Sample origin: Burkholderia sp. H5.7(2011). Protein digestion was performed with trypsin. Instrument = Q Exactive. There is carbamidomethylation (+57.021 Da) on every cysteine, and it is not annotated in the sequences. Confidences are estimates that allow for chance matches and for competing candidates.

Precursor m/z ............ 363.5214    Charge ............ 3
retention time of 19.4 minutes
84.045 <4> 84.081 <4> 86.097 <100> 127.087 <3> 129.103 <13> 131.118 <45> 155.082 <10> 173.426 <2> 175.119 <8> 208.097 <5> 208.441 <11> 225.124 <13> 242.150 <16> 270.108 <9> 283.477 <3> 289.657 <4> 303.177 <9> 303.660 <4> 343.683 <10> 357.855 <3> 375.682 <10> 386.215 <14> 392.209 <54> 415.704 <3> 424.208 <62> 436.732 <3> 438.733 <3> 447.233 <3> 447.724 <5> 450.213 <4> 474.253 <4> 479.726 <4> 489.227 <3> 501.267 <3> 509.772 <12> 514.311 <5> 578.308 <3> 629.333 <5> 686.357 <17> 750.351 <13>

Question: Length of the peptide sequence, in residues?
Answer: 10 amino acid residues.

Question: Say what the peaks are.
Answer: 175.119: y1+ | 303.177: y3+ | 450.213: y4+ | 578.308: y5+ | 289.657: y5++ | 750.351: y7+ | 375.682: y7++ | 424.208: y8++ | 242.150: b2+ | 386.215: y4-CH4SO+ | 514.311: y5-CH4SO+ | 629.333: y6-CH4SO+ | 686.357: y7-CH4SO+ | 343.683: y7-CH4SO++ | 392.209: y8-CH4SO++ | 479.726: y9-NH3++ | 225.124: b2-NH3+ | 127.087: PG-CO internal | 155.082: PG internal | 270.108: PGD internal | 84.045: Imm-Q-NH3 | 84.081: Imm-K-NH3 | 86.097: Imm-L/I

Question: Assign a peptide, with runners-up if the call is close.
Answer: LQPGDKM[Oxidation]AGR
Posterior probability: 0.99